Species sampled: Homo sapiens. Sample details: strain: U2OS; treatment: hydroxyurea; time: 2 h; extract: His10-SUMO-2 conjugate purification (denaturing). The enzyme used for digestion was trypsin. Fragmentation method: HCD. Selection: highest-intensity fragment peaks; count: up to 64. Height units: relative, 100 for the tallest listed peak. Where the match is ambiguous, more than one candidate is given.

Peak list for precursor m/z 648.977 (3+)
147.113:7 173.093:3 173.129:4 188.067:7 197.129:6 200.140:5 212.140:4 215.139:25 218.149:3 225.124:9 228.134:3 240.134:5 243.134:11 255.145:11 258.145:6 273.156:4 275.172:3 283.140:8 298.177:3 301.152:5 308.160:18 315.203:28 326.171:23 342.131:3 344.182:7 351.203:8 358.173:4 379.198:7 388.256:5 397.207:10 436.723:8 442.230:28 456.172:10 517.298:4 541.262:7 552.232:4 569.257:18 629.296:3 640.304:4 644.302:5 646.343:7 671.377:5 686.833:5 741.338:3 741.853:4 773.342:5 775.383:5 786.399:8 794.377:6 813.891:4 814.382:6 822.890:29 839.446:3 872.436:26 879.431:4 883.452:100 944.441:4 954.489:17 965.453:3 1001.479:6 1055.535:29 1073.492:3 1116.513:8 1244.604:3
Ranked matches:
#1 (+43.01)-GSLGSQGAKDEPEEELQK (prob. 0.99)
Elemental formula: C79H129N23O34; Protein match: Treacle protein (TCOF1, Q13428); Protein positions: 1406-1423; Organism: Homo sapiens; Neutral mass: 1943.909 Da
Peaks accounted for:
- 147.113: y1
- 188.067: b2
- 258.145: y2-NH3
- 273.156: a3
- 275.172: y2
- 283.140: b3-H2O
- 301.152: b3
- 342.131: internal-DEP
- 358.173: b4
- 388.256: y3
- 436.723: y7++
- 517.298: y4
- 646.343: y5
- 686.833: y12++
- 741.853: y13-H2O++
- 775.383: y6
- 794.377: y14++
- 813.891: y15-H2O++
- 814.382: y15-NH3++
- 822.890: y15++
- 872.436: y7
- 879.431: y16++
- 944.441: b10
- 1001.479: y8
- 1073.492: b11
- 1116.513: y9
- 1244.604: y10